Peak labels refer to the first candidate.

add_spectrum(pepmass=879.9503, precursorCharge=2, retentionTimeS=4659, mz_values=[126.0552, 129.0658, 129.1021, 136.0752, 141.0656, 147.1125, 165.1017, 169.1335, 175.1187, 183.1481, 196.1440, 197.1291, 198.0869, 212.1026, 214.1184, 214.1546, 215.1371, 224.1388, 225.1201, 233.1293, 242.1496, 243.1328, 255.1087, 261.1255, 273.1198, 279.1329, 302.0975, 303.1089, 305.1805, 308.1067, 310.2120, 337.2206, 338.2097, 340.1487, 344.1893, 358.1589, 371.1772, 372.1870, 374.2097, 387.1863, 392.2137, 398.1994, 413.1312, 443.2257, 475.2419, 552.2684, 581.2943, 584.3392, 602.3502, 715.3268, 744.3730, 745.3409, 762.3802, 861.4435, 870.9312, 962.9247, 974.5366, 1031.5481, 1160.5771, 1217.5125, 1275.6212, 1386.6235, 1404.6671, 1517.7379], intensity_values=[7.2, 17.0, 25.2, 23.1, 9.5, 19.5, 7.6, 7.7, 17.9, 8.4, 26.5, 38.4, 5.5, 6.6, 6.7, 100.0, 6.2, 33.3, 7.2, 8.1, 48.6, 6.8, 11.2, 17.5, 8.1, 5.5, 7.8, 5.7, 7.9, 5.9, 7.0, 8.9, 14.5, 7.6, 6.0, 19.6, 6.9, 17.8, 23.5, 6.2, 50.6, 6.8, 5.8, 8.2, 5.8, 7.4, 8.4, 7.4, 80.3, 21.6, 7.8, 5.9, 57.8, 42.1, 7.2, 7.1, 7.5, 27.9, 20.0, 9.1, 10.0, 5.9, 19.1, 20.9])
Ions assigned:
147.1125 y1
305.1805 y3
392.2137 y4
602.3502 y6
762.3802 y7
861.4435 y8
974.5366 y9
1031.5481 y10
1275.6212 y12
1404.6671 y13
1517.7379 y14
242.1496 b2
129.1021 y1-H2O
584.3392 y6-H2O
744.3730 y7-H2O
224.1388 b2-H2O
225.1201 b2-NH3
337.2206 b3-H2O
338.2097 b3-NH3
581.2943 b5-H2O
214.1546 a2
215.1371 IE-CO internal
243.1328 IE internal
302.0975 DEG internal
340.1487 IED-H2O internal
358.1589 IED internal
371.1772 C(cam)PI internal
Putative IDs:
1. QIIEDEGIVC(cam)PISGTK [very high]
Mods: carbamidomethylation on C10
Formula: C75H127N19O27S
Precursor error: -0.5 ppm
Cleavages seen: 11 of 15
Neutral mass: 1757.886 Da
Order taken from the database: Q1-I2, D5-E6, P11-I12, G14-T15
Further peaks fit a co-eluting peptide: GTNVAVGAENMYFEEK, charge 2, m/z 879.91; its peaks: b3 273.1198, b4 372.1870, b5 443.2257, y4 552.2684, y5 715.3268, y10 1217.5125

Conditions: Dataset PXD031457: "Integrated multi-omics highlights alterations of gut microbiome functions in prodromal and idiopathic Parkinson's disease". Sample conditions: organism: human gut metagenome; material: feces. The peptides result from digestion with trypsin. Tandem mass spectra were obtained on Q Exactive HF.